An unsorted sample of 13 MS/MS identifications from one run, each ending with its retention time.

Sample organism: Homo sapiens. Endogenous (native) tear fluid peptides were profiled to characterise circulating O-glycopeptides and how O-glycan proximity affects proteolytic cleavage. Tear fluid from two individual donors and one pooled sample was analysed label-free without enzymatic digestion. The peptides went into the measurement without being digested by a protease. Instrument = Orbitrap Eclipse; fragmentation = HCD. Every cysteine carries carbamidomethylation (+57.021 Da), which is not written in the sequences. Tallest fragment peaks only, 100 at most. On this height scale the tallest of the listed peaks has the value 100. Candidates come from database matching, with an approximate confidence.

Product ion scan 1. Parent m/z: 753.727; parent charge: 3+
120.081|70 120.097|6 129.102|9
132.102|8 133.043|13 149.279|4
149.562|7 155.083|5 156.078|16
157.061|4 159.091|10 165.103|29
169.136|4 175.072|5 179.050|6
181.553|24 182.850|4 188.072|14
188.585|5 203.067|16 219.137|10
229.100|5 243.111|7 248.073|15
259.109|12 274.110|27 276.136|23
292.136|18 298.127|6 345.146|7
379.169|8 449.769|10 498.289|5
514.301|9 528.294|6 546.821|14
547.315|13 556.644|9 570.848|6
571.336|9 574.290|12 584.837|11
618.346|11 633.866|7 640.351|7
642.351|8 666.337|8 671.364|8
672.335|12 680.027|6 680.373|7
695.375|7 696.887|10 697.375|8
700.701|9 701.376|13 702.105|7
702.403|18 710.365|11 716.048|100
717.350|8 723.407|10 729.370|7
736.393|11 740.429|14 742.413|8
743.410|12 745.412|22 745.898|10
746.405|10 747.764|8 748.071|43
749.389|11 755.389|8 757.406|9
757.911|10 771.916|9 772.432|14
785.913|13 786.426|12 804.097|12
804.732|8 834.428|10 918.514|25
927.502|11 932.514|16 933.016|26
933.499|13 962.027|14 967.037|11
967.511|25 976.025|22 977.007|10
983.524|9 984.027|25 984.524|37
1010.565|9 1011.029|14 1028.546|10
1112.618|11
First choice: FQWQRNMRKVRGPPVSCI
Certainty: very strong
Runners-up: nothing close
Peak identities:
- y1, 132.102
- y2, 292.136
- y3, 379.169
- y6, 672.335
- y7, 729.370
- y9, 984.524
- y10, 1112.618
- y13 2+, 757.406
- b2, 276.136
- b8 2+, 574.290
- y9-NH3, 967.511
- y16-H2O 2+, 983.524
- y16-NH3 2+, 984.027
- b2-NH3, 259.109
- b12-NH3 2+, 785.913
- b13-NH3 2+, 834.428
- b15-NH3 2+, 932.514
- b16-NH3 2+, 976.025
- parent-NH3 3+, 748.071
- immonium F, 120.081
- immonium C(cam), 133.043
- immonium W, 159.091
- y13 2+ isotope, 757.911
- b15-NH3 2+ isotope, 933.016
Retention time: 47.1 min

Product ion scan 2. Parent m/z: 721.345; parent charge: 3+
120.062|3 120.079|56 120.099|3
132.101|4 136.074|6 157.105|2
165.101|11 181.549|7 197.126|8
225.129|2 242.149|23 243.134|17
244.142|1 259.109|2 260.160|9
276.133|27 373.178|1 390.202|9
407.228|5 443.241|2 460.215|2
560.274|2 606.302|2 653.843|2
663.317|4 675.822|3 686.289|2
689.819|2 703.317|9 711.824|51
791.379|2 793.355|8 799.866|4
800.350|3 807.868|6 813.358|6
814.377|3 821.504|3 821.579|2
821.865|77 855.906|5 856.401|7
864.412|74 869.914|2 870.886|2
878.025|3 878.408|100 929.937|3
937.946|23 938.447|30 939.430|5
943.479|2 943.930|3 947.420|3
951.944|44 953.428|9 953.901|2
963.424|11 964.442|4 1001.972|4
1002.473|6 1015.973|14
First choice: RATNYNAGDRSTDYGIFQI
Certainty: very strong
Runners-up: nothing close
Peak identities:
- y1, 132.101
- y2, 260.160
- y3, 407.228
- b3 2+, 165.101
- b4, 443.241
- b5, 606.302
- b7, 791.379
- b9, 963.424
- b10 2+, 560.274
- b13 2+, 711.824
- b14 2+, 793.355
- b15 2+, 821.865
- b16 2+, 878.408
- b17 2+, 951.944
- b18 2+, 1015.973
- y2-H2O, 242.149
- y2-NH3, 243.134
- y3-NH3, 390.202
- b6-NH3, 703.317
- b15-NH3 2+, 813.358
- internal RS, 244.142
- internal FQ, 276.133
- internal DRST, 460.215
- immonium F, 120.079
- immonium Y, 136.074
Retention time: 56.1 min

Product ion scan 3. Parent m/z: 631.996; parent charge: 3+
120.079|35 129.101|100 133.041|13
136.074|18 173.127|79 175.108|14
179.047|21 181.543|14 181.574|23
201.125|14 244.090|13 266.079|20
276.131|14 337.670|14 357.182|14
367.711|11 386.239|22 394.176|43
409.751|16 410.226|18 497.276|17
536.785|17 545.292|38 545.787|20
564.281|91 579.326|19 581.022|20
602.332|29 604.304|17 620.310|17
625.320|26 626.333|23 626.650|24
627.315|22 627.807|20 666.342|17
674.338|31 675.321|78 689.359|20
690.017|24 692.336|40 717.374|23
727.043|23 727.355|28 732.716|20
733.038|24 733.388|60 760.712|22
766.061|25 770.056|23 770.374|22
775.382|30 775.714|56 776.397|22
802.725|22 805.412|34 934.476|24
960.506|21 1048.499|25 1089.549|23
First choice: KKGGSFQLNELQGLKSC
Certainty: very strong
Runners-up: nothing close
Peak identities:
- y1, 179.047
- y2, 266.079
- y3, 394.176
- y5, 564.281
- y6, 692.336
- y7, 805.412
- y8, 934.476
- y9, 1048.499
- b2 2+, 129.101
- b7, 733.388
- b9, 960.506
- b10, 1089.549
- b10 2+, 545.292
- y6-H2O, 674.338
- y6-NH3, 675.321
- y6-H2O 2+, 337.670
- b10-NH3 2+, 536.785
- parent-NH3 3+, 626.333
- internal NE, 244.090
- internal FQ, 276.131
- internal GLKS, 386.239
- immonium F, 120.079
- immonium C(cam), 133.041
Retention time: 43.5 min

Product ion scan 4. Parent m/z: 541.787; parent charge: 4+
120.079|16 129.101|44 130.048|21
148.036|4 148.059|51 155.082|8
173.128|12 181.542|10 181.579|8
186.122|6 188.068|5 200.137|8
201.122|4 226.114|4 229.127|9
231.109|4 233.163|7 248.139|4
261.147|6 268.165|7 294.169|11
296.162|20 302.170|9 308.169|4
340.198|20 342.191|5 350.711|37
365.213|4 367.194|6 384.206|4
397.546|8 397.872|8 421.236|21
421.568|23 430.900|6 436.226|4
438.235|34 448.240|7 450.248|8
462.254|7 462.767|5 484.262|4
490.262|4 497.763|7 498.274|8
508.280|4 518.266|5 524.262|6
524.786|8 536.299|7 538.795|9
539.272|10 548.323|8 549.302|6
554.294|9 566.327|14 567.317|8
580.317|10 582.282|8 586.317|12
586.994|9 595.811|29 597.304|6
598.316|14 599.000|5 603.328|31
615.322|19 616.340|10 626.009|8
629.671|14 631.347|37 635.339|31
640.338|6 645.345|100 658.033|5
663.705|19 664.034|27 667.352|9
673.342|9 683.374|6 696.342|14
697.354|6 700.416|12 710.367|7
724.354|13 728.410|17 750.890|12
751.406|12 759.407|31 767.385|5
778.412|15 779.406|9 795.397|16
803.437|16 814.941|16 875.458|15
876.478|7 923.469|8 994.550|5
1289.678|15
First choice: [Gln->pyro-Glu]-QALAKAGKGMHGGVPGGKQFIE
Certainty: very strong
Runners-up: nothing close
Peak identities:
- y1, 148.059
- y2, 261.147
- y7, 778.412
- y8, 875.458
- y8 2+, 438.235
- b3, 296.162
- b4, 367.194
- b6, 566.327
- b11 2+, 538.795
- b13 2+, 595.811
- b13 3+, 397.546
- b14, 1289.678
- b14 2+, 645.345
- b17 2+, 750.890
- b18 2+, 814.941
- b19 3+, 586.317
- b20 3+, 635.339
- y1-H2O, 130.048
- y4-H2O, 518.266
- b6-H2O, 548.323
- b6-NH3, 549.302
- a2, 155.082
- a3, 268.165
- internal PGGK, 340.198
- immonium F, 120.079
Retention time: 42.3 min

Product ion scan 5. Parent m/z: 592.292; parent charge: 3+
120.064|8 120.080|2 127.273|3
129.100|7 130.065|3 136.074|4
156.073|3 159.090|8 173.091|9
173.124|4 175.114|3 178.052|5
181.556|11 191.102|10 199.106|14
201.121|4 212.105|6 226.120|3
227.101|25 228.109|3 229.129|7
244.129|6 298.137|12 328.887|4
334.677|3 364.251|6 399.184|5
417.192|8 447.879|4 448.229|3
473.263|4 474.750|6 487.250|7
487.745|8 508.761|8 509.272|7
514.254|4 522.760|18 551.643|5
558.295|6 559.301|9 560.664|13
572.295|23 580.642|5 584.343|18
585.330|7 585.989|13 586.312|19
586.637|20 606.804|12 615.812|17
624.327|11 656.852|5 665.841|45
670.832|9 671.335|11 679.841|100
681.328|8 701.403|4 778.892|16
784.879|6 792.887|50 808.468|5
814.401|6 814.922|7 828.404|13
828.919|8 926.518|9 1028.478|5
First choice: RRSVQWCAVSQPEAT
Certainty: very strong
Runners-up: nothing close
Peak identities:
- y1, 120.064
- y2, 191.102
- y4, 417.192
- b7 2+, 487.250
- b8 2+, 522.760
- b9 2+, 572.295
- b10 2+, 615.812
- b11 2+, 679.841
- b13 2+, 792.887
- b14 2+, 828.404
- y2-H2O, 173.091
- y4-H2O, 399.184
- b8-NH3 2+, 514.254
- b10-H2O 2+, 606.804
- b11-H2O 2+, 670.832
- b11-NH3 2+, 671.335
- internal PE-CO, 199.106
- internal QP, 226.120
- internal PE, 227.101
- internal PEA, 298.137
- immonium W, 159.090
Retention time: 36.7 min

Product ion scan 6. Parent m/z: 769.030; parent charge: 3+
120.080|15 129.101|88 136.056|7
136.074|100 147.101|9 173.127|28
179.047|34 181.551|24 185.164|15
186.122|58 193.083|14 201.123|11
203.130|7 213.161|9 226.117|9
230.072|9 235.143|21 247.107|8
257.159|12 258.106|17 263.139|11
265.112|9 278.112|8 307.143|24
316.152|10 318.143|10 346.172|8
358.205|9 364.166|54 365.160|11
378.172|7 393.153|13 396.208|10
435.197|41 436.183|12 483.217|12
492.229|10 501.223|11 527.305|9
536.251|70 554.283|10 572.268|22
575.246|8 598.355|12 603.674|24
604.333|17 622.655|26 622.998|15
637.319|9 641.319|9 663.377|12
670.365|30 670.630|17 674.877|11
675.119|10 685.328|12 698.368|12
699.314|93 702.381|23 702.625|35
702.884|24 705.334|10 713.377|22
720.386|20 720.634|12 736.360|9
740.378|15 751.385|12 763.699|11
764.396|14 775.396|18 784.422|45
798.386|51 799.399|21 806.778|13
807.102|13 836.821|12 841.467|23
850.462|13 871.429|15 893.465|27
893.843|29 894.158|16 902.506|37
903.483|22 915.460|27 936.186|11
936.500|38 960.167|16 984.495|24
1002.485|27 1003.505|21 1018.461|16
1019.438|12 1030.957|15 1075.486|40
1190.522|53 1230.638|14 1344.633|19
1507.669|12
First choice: VLKGEADAMSLDGGYVYTAGKC
Certainty: very strong
Runners-up: nothing close
Peak identities:
- y1, 179.047
- y2, 307.143
- y3, 364.166
- y4, 435.197
- y5, 536.251
- y6, 699.314
- y7, 798.386
- y9, 1018.461
- y10, 1075.486
- y11, 1190.522
- b2, 213.161
- b6, 598.355
- b7, 713.377
- b8, 784.422
- b9, 915.460
- b10, 1002.485
- b14, 1344.633
- y9-NH3 2+, 501.223
- b10-H2O, 984.495
- a2, 185.164
- internal AGK, 257.159
- internal GGY, 278.112
- internal SLD, 316.152
- immonium Y, 136.074
Retention time: 52.4 min

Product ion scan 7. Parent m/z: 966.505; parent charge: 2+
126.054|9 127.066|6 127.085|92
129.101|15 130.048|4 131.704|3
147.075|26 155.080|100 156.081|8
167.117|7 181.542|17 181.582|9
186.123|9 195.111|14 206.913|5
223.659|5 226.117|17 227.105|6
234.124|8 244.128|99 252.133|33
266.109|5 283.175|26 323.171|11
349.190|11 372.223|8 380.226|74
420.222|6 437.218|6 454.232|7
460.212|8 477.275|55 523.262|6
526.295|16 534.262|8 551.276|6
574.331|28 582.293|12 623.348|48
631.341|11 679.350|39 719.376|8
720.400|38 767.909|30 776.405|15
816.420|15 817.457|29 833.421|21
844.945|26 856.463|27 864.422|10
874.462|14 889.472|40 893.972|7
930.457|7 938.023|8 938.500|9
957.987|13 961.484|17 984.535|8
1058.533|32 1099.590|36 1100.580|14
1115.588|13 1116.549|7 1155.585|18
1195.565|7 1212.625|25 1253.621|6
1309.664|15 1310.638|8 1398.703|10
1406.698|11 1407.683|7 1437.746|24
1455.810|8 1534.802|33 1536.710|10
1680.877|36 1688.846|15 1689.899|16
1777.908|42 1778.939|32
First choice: GPPPQGGNKPQGPPPPGKPQ
Certainty: very strong
Runners-up: nothing close
Peak identities:
- y1, 147.075
- y2, 244.128
- y3, 372.223
- y5, 526.295
- y6, 623.348
- y7, 720.400
- y8, 817.457
- y9, 874.462
- y11, 1099.590
- y17, 1680.877
- y18, 1777.908
- y18 2+, 889.472
- b2, 155.080
- b3, 252.133
- b4, 349.190
- b6, 534.262
- b9, 833.421
- b11, 1058.533
- b13, 1212.625
- b14, 1309.664
- b15, 1406.698
- b18 2+, 844.945
- y1-NH3, 130.048
- y2-H2O, 226.117
- y2-NH3, 227.105
- b3-H2O, 234.124
- b5-NH3, 460.212
- b13-NH3, 1195.565
- a2, 127.085
- parent-NH3 2+, 957.987
- internal PP-CO, 167.117
- internal GK, 186.123
- internal PP, 195.111
- internal PGK, 283.175
- internal PPQ, 323.171
- internal PPGK, 380.226
- internal PPPQ, 420.222
- internal PPPPGK, 574.331
- internal PQGGNK, 582.293
Retention time: 23.7 min

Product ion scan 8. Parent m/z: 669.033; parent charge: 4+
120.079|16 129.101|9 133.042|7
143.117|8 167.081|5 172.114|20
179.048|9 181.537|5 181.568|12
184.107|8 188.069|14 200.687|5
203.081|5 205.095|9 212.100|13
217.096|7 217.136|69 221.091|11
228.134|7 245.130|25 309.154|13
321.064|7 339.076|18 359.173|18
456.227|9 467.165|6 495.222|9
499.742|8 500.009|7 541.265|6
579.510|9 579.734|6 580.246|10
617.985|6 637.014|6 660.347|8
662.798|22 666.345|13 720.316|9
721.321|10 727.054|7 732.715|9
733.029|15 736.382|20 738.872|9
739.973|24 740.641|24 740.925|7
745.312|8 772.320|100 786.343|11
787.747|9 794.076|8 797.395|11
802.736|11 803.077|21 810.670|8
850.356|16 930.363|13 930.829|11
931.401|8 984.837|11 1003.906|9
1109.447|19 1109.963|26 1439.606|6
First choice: MLNPPNFCEMDGQCKRDLKCC
Certainty: very strong
Runners-up: nothing close
Peak identities:
- y1, 179.048
- y2, 339.076
- y3, 467.165
- y10 2+, 662.798
- y11, 1439.606
- y11 2+, 720.316
- y13 2+, 850.356
- y14 2+, 930.363
- y15 2+, 1003.906
- y17 2+, 1109.447
- y17 3+, 739.973
- y18 3+, 772.320
- b2, 245.130
- b3, 359.173
- b4, 456.227
- y2-H2O, 321.064
- a2, 217.136
- internal NP-CO, 184.107
- internal NP, 212.100
- internal LN, 228.134
- internal NPP, 309.154
- immonium F, 120.079
- immonium C(cam), 133.042
Retention time: 48.0 min

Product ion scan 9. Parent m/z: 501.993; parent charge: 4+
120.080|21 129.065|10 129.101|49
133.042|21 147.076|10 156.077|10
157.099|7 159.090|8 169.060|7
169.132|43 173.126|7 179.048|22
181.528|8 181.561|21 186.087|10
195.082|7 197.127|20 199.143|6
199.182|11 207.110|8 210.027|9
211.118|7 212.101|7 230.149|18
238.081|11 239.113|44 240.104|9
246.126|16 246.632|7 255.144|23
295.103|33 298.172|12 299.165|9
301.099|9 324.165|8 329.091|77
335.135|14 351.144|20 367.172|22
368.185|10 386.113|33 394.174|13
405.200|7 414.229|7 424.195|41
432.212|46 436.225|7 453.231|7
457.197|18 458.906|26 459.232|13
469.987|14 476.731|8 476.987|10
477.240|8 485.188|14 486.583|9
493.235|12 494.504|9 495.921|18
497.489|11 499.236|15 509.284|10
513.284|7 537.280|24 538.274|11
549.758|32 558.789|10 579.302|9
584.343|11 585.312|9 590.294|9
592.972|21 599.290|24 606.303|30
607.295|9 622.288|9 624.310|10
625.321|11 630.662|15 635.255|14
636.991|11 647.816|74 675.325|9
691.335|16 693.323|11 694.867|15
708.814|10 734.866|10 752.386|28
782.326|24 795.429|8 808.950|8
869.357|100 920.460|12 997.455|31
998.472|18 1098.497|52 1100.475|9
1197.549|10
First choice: THQGLSSPVTKSFNRGEC
Certainty: very strong
Runners-up: nothing close
Peak identities:
- y1, 179.048
- y5, 635.255
- y6, 782.326
- y7, 869.357
- y8, 997.455
- y8 2+, 499.236
- y9, 1098.497
- y9 2+, 549.758
- y10, 1197.549
- y10 2+, 599.290
- y11 2+, 647.816
- y11 3+, 432.212
- y12 2+, 691.335
- y17 4+, 476.731
- b2, 239.113
- b3, 367.172
- b4, 424.195
- b5, 537.280
- b6, 624.310
- y10-H2O 2+, 590.294
- b6-H2O, 606.303
- b6-NH3, 607.295
- b7-H2O, 693.323
- a2, 211.118
- a5, 509.284
- parent-H2O 4+, 497.489
- immonium F, 120.080
- immonium C(cam), 133.042
- y17 4+ isotope, 476.987
- y17 4+ 2nd isotope, 477.240
Retention time: 31.5 min

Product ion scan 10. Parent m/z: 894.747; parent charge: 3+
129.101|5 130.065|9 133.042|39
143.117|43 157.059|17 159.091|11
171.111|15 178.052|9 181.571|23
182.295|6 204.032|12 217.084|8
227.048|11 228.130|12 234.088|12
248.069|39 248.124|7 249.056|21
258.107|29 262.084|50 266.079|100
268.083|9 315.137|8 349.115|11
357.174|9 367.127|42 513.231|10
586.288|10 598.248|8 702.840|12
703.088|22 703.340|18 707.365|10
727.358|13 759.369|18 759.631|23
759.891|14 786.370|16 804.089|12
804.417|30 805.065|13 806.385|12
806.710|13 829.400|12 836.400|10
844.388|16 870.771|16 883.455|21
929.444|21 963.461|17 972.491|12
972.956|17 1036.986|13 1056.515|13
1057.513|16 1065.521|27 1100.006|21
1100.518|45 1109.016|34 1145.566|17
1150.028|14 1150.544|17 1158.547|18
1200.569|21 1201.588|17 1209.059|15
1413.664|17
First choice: AVGEQELRKCNQWSGLSEGSVTCS
Certainty: very strong
Runners-up: nothing close
Peak identities:
- y2, 266.079
- y3, 367.127
- b2, 171.111
- b3, 228.130
- b4, 357.174
- b7, 727.358
- b8, 883.455
- b10 2+, 586.288
- b12, 1413.664
- b18 2+, 1036.986
- b19 2+, 1065.521
- b20 2+, 1109.016
- b21 2+, 1158.547
- b22 2+, 1209.059
- y2-H2O, 248.069
- y3-H2O, 349.115
- b17-H2O 2+, 963.461
- b19-H2O 2+, 1056.515
- b20-H2O 2+, 1100.006
- b20-NH3 2+, 1100.518
- b21-NH3 2+, 1150.028
- b22-NH3 2+, 1200.569
- a2, 143.117
- internal TC-CO, 234.088
- internal EQ, 258.107
- internal TC, 262.084
- immonium C(cam), 133.042
- immonium W, 159.091
Retention time: 47.9 min

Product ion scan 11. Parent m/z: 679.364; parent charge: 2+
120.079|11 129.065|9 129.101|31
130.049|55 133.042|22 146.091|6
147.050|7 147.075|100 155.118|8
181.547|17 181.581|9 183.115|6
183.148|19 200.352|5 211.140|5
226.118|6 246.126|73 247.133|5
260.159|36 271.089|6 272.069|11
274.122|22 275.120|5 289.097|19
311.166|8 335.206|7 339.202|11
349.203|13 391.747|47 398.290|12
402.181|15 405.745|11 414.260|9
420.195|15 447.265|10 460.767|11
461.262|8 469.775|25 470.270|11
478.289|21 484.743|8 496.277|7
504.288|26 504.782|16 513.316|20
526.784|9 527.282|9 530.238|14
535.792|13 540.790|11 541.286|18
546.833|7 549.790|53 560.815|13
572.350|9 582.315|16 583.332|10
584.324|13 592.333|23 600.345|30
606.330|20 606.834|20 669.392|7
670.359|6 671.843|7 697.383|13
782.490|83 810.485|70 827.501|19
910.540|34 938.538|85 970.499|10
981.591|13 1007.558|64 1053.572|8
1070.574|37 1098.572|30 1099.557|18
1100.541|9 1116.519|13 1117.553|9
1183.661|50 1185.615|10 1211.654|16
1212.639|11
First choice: IKRDSPIQCIQ
Certainty: very strong
Runners-up: nothing close
Peak identities:
- y1, 147.075
- y2, 260.159
- y3, 420.195
- b3, 398.290
- b4, 513.316
- b5, 600.345
- b6 2+, 349.203
- b7, 810.485
- b7 2+, 405.745
- b8, 938.538
- b8 2+, 469.775
- b9, 1098.572
- b9 2+, 549.790
- b10, 1211.654
- b10 2+, 606.330
- y1-H2O, 129.065
- y1-NH3, 130.049
- y3-H2O, 402.181
- y4-H2O, 530.238
- b8-H2O 2+, 460.767
- b8-NH3 2+, 461.262
- b9-H2O 2+, 540.790
- a5, 572.350
- a7, 782.490
- a8, 910.540
- a9, 1070.574
- a10, 1183.661
- parent-H2O 2+, 670.359
- internal PIQ, 339.202
- immonium C(cam), 133.042
- b10 2+ isotope, 606.834
Retention time: 31.1 min

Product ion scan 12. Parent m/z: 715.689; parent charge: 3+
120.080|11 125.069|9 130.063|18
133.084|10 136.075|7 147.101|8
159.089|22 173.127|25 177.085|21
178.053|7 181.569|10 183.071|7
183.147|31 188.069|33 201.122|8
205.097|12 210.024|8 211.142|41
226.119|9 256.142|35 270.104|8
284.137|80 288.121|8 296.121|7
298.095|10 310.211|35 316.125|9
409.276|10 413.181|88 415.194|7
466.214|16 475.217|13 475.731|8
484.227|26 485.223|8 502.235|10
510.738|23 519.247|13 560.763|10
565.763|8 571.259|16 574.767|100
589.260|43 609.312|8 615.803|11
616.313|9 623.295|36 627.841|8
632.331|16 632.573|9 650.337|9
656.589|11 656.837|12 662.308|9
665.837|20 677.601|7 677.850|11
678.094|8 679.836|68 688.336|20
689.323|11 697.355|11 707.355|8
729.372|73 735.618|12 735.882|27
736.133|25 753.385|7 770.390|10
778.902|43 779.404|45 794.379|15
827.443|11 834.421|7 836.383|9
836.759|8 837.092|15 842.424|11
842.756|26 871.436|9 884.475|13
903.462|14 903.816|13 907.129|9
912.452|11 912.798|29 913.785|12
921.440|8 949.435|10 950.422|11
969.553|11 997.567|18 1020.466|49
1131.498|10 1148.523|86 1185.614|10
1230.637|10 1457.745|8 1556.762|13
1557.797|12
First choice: CHVQHSSLAQPLVVPWEAS
Certainty: very strong
Runners-up: nothing close
Peak identities:
- y2, 177.085
- y5, 589.260
- y6, 688.336
- b2, 298.095
- b8, 949.435
- b8 2+, 475.217
- b9, 1020.466
- b9 2+, 510.738
- b10, 1148.523
- b10 2+, 574.767
- b11 2+, 623.295
- b12 2+, 679.836
- b13, 1457.745
- b13 2+, 729.372
- b14 2+, 778.902
- b15 2+, 827.443
- y3-H2O, 288.121
- y5-H2O, 571.259
- b8-H2O 2+, 466.214
- b10-NH3, 1131.498
- b10-H2O 2+, 565.763
- b14-NH3 2+, 770.390
- a2, 270.104
- a8, 921.440
- internal PLV, 310.211
- internal PWE, 413.181
- immonium W, 159.089
- b14 2+ isotope, 779.404
Retention time: 58.5 min

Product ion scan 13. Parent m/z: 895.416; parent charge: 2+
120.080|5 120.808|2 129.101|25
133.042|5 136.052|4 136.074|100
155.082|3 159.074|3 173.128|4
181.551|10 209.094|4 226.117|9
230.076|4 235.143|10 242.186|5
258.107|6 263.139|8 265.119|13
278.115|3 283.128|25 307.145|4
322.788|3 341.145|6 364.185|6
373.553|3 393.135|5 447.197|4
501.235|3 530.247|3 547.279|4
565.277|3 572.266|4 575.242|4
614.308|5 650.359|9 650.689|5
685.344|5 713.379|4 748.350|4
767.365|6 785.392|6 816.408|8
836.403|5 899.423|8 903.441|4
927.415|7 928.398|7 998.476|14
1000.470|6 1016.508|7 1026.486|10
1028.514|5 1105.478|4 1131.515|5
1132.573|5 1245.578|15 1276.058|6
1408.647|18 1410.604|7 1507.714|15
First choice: LKGEADAMSLDGGYVYT
Certainty: very strong
Runners-up: nothing close
Peak identities:
- y2, 283.128
- y10, 1105.478
- b2, 242.186
- b6, 614.308
- b7, 685.344
- b8, 816.408
- b9, 903.441
- b10, 1016.508
- b11, 1131.515
- b13, 1245.578
- b14, 1408.647
- b15, 1507.714
- y2-H2O, 265.119
- y3-H2O, 364.185
- internal DGG, 230.076
- internal YV-CO, 235.143
- internal GEA, 258.107
- internal YV, 263.139
- internal GGY, 278.115
- immonium Y, 136.074
Retention time: 56.1 min